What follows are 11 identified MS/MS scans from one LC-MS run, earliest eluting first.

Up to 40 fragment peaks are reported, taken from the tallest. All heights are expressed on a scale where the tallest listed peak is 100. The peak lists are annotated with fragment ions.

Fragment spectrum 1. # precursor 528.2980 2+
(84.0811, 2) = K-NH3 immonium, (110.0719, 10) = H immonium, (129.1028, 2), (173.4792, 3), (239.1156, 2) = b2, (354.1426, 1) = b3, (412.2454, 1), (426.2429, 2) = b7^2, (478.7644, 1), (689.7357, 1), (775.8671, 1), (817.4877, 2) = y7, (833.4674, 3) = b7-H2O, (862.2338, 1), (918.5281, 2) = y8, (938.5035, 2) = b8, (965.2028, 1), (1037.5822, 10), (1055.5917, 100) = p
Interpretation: HTDKKQISV
How sure: 99%

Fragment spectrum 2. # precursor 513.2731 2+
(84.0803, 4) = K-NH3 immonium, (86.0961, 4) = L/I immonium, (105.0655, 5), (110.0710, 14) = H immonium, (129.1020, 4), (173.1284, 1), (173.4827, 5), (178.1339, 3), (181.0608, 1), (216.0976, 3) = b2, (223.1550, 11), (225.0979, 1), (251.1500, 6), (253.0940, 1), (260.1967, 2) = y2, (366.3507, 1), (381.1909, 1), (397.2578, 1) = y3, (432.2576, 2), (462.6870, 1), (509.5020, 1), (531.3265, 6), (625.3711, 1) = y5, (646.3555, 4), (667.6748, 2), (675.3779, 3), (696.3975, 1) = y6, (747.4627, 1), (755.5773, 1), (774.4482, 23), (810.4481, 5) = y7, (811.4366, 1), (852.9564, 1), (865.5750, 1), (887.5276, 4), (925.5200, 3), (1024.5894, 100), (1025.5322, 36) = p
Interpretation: SQNAIDHKI
How sure: 90%

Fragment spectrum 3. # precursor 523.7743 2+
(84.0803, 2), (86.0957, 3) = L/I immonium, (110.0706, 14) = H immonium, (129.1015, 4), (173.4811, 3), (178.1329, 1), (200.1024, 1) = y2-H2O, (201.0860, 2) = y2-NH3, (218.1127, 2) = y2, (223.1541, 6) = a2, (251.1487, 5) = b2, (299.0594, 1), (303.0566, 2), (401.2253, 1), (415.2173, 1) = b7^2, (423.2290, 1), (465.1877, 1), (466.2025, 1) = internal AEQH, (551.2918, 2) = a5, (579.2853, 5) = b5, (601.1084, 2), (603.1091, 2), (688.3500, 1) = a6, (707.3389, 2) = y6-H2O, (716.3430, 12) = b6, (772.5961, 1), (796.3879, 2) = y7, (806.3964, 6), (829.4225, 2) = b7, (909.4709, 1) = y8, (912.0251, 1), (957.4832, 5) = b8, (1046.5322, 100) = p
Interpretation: HLAEQHLQA
How sure: 99%

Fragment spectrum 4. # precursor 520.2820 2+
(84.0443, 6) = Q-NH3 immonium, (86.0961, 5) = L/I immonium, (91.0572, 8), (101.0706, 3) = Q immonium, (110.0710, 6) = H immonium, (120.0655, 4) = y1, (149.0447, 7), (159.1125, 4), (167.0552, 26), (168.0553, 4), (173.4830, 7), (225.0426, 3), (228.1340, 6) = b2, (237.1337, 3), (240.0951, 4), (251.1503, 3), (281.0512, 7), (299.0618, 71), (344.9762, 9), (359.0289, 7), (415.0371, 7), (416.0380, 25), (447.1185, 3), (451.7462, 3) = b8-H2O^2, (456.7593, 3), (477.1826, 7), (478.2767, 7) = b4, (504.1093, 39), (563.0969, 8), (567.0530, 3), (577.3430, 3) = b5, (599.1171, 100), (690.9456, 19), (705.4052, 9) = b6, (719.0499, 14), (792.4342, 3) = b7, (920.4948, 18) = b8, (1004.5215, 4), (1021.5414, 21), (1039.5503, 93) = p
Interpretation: VQLHVQSQT
How sure: 90%

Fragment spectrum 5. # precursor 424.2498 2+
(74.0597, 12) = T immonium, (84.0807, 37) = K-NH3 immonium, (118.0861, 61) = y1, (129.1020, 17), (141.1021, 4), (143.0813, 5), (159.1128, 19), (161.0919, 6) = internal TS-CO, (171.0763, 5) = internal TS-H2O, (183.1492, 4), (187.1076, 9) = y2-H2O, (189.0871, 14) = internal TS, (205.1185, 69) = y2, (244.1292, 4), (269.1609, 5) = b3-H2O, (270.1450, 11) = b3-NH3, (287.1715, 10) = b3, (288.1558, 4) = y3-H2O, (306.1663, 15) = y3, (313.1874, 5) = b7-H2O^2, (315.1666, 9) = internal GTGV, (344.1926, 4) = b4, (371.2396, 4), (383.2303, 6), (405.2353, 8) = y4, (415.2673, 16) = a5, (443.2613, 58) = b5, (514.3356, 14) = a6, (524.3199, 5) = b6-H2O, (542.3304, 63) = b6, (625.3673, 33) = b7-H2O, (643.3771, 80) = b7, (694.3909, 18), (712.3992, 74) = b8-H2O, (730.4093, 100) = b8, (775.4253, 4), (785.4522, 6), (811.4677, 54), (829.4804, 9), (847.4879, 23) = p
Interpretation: KGTGVVTSV
How sure: 99%

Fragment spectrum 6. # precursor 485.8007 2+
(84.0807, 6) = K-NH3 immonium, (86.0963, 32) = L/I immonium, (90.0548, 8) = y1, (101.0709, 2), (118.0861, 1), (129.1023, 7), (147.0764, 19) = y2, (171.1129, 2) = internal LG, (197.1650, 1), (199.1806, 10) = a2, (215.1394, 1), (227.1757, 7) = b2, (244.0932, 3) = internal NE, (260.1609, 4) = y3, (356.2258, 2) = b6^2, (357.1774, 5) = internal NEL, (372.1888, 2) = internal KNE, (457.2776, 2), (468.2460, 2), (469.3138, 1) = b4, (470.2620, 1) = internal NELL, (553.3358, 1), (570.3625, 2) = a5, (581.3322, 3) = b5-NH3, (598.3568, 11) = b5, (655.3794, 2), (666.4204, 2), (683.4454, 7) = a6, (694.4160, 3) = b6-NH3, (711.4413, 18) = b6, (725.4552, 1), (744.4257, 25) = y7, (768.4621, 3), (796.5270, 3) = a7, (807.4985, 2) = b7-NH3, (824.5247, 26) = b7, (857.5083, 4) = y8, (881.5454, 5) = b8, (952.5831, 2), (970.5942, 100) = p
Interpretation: LLKNELLGA
How sure: 99%

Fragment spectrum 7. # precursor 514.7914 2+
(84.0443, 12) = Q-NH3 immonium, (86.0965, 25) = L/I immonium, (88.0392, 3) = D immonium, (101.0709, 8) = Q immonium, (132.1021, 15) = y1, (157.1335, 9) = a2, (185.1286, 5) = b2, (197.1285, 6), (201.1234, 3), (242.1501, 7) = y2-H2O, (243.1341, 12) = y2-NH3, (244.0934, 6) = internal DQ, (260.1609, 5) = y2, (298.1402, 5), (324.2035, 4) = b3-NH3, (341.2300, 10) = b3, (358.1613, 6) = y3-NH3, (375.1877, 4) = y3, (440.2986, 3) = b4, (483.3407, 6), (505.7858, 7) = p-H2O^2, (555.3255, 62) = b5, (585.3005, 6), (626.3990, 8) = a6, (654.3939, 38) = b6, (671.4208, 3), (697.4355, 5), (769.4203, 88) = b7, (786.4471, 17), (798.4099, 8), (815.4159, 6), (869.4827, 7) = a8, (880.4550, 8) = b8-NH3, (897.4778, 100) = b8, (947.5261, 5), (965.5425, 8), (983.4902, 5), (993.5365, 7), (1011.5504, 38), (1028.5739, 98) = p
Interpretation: ALRVDVDQL
How sure: 99%

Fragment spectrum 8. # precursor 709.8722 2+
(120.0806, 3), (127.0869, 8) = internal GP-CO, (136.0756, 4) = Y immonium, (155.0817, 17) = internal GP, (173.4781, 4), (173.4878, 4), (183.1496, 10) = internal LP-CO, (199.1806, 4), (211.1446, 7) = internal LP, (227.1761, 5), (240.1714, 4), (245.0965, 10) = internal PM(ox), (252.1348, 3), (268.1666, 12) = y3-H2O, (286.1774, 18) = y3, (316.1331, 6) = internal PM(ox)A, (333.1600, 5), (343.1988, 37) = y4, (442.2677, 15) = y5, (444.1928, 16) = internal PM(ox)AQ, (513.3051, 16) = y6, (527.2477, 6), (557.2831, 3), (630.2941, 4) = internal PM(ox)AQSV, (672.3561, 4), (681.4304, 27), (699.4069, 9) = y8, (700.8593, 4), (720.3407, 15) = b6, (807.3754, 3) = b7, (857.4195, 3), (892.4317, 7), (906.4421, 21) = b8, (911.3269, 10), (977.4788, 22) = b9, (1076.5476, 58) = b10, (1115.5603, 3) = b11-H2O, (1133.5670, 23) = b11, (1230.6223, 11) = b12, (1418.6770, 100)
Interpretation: YLPM(ox)AQSVAVGPLG
How sure: 99%

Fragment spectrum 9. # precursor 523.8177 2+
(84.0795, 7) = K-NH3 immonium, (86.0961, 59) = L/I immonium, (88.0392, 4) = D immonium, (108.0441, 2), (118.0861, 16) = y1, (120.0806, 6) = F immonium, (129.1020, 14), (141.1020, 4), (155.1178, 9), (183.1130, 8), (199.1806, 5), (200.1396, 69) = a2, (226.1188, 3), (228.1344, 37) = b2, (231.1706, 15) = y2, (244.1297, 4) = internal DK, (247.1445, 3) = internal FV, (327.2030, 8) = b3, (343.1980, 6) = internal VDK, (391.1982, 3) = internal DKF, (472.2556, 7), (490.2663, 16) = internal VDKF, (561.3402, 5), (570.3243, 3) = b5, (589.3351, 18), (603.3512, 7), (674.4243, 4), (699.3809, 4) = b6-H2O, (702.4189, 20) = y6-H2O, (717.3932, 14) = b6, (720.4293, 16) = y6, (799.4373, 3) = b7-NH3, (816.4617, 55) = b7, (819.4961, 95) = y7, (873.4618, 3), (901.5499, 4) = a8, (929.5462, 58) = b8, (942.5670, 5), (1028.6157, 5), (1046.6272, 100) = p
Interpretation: NIVDKFVIV
How sure: 99%

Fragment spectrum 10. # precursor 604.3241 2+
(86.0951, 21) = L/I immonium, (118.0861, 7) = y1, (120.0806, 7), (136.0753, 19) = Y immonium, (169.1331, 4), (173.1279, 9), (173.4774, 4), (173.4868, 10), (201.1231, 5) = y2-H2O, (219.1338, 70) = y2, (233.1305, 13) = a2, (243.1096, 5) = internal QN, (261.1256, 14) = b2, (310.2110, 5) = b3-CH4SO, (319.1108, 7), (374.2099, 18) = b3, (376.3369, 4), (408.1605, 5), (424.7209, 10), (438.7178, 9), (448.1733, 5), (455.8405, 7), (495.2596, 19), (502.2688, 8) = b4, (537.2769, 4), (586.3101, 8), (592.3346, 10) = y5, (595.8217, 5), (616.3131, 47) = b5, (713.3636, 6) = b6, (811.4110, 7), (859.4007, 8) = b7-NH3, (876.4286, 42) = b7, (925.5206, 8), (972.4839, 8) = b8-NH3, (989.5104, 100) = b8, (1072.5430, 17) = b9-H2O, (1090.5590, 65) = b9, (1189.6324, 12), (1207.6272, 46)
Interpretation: M(ox)LLQNPYITV
How sure: 99%

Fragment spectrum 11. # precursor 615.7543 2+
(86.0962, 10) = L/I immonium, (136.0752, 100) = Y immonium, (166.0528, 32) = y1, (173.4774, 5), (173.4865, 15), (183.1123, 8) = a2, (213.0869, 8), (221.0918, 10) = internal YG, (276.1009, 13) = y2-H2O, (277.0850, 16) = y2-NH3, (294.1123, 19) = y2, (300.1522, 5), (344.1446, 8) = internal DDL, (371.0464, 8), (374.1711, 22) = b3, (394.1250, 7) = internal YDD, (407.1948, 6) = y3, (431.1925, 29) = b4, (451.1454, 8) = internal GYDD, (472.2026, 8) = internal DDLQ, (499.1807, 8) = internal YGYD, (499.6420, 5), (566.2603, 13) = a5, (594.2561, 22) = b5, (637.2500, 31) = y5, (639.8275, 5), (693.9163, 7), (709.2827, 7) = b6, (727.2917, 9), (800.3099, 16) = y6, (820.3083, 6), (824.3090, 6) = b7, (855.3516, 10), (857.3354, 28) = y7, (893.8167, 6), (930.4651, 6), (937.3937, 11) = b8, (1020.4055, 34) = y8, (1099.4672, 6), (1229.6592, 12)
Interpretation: (pyro)-QVYGYDDLQM(ox)
How sure: 99%

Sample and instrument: Sample species: Homo sapiens. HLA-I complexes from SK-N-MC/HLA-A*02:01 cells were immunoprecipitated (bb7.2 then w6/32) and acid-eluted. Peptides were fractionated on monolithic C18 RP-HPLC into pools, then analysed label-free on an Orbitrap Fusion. Sample conditions: run type: fraction series; strain: SK-N-MC expressing HLA-A*02:01; material: cells; health: Ewing sarcoma; treatment: untreated; extract: HLA class I peptides (bb7.2 immunoprecipitation); fraction: 1. The analysis was done without digesting the sample with a protease. Data were collected on Orbitrap Fusion.